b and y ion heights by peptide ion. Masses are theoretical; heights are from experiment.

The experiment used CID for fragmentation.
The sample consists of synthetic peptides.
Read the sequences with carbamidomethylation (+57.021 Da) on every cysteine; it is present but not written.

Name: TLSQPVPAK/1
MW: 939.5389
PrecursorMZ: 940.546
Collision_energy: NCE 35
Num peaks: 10
315.203 70 y3
414.271 3 y4
430.230 10 b4
511.324 100 y5
527.282 7 b5
626.351 42 b6
639.382 2 y6
726.414 43 y7
794.441 11 b8
839.499 2 y8

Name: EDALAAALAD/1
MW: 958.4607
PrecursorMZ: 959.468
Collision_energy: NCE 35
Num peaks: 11
429.198 2 b4
460.240 2 y5
500.235 3 b5
531.277 3 y6
571.272 7 b6
642.309 29 b7
644.361 2 y7
715.398 2 y8
755.393 84 b8
826.430 100 b9
830.425 2 y9

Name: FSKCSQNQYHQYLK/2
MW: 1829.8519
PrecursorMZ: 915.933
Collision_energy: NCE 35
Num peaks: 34
260.197 1 y2
363.203 7 b3
423.260 22 y3
426.687 1 b7++
490.253 3 y7++
523.233 22 b4
547.275 1 y8++
551.319 18 y4
572.248 2 b9++
610.265 6 b5
611.304 3 y9++
640.777 6 b10++
654.820 6 y10++
688.378 43 y5
704.807 9 b11++
734.836 21 y11++
738.324 12 b6
786.338 49 b12++
798.883 72 y12++
842.399 100 y13++
851.441 68 y6
852.367 67 b7
979.500 19 y7
980.425 14 b8
1093.542 30 y8
1143.489 16 b9
1221.601 10 y9
1280.548 39 b10
1308.633 39 y10
1408.606 28 b11
1468.664 39 y11
1571.670 6 b12
1596.759 2 y12
1684.754 2 b13

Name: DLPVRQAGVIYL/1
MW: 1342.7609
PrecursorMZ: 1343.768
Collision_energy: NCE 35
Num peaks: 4
919.536 3 y8
1115.657 11 y10
1212.674 3 b11
1228.741 100 y11

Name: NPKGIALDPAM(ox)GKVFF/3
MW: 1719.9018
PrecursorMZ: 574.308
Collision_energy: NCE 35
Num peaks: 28
166.086 3 y1
313.155 10 y2
347.716 3 b7++
372.691 2 y6++
405.229 11 b8++
453.756 6 b9++
456.736 100 y8++
489.274 18 b10++
510.303 5 b5
514.250 21 y9++
540.318 1 y4
562.792 6 b11++
581.341 4 b6
597.340 10 y5
606.310 3 y11++
655.350 4 b13++
691.363 2 y13++
694.425 14 b7
704.884 38 b14++
744.375 13 y6
755.410 2 y14++
778.419 68 b15++
803.937 5 y15++
809.452 43 b8
815.412 3 y7
912.465 7 y8
977.541 2 b10
1027.492 2 y9

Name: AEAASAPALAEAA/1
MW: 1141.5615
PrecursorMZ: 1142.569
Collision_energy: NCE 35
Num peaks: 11
501.230 4 b6
642.346 100 y7
669.320 6 b8
713.383 17 y8
782.404 31 b9
800.415 6 y9
853.441 26 b10
871.452 5 y10
942.489 7 y11
982.484 50 b11
1053.521 70 b12